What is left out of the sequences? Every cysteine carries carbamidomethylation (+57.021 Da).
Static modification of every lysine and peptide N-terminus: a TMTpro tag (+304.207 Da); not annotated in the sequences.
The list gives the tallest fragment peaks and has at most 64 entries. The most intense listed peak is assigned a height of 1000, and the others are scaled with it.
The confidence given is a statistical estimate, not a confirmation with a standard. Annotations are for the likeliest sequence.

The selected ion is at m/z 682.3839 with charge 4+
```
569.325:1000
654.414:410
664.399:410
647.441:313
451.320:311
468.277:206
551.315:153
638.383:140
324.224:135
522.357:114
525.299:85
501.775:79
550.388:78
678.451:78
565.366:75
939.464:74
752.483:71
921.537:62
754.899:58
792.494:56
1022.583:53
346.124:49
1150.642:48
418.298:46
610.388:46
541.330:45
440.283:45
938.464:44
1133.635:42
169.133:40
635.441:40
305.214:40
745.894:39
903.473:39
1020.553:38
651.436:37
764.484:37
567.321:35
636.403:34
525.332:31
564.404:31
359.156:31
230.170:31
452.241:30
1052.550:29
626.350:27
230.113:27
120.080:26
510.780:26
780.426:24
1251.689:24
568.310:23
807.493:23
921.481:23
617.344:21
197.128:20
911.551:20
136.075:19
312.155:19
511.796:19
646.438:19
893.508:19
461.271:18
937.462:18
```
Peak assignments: 451.320 -> y1 +K, 550.388 -> y2 +V, 647.441 -> y3 +P, 324.224 -> y3^2, 418.298 -> b1 +L, 565.366 -> b2 +F, 678.451 -> b3 +L, 792.494 -> b4 +N, 921.537 -> b5 +E, 1022.583 -> b6 +T, 1150.642 -> b7 +Q, 1251.689 -> b8 +T, 780.426 -> y11-NH3^2, 346.124 -> internal TED, 359.156 -> internal ETQ, 120.080 -> imm(F), 305.214 -> cleaved tag
Peptide matches:
#1 LFLNETQTQEITEDIPVK (99%)
Modified residues: only the fixed ones; Elemental formula: C110[13C]14H202N24[15N]4O39; Theoretical neutral mass: 2725.5035 Da; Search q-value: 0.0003; Protein: Isoleucine--tRNA ligase, cytoplasmic (IARS1, P41252); Location: 1227-1244

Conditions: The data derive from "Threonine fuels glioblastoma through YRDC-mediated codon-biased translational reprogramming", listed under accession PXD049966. Sampled organism(s): Homo sapiens. Conditions of this sample: strain: GSC456; material: glioblastoma stem cells; health: glioblastoma; fraction: 04. The sample was digested using trypsin. Instrument = Orbitrap Fusion Lumos; fragmentation = HCD.